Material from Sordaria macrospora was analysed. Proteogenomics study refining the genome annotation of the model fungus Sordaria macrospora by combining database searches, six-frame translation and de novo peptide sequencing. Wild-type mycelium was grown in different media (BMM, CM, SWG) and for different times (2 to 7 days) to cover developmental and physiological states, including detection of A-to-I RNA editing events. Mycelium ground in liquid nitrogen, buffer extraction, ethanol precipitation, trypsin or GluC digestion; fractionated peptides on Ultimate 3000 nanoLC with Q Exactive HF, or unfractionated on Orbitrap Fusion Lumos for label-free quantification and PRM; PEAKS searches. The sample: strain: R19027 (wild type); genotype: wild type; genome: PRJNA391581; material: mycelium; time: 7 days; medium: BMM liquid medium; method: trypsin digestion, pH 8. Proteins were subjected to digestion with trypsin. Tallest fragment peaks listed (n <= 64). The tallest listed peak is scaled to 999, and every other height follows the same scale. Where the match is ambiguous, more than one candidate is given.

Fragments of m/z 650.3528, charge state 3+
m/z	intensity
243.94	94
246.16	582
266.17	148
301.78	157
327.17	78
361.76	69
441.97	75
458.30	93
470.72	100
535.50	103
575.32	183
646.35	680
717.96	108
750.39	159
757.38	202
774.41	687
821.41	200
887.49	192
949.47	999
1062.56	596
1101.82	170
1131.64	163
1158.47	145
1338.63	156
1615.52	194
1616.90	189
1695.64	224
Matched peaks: [(246.16, "y2 +AR"), (575.32, "y5 +TLD"), (646.35, "y6 +A"), (774.41, "y7 +Q"), (887.49, "y8 +L"), (750.39, "b7"), (821.41, "b8 +A"), (949.47, "b9 +Q"), (1062.56, "b10 +L"), (757.38, "y7-NH3")]
First choice: [+42.0106]-AASLDHLAQLLQATLDAR - 90%
PTMs: acetylation on the N-terminus
Molecular formula: C84H141N25O28
Calculated mass: 1948.0378 Da
Intensity explained: 66%
Protein's organism: Sordaria macrospora
Precursor neutral mass: 1948.037 Da
Order not shown by the fragments: A1-L7, T14-D16, A17-R18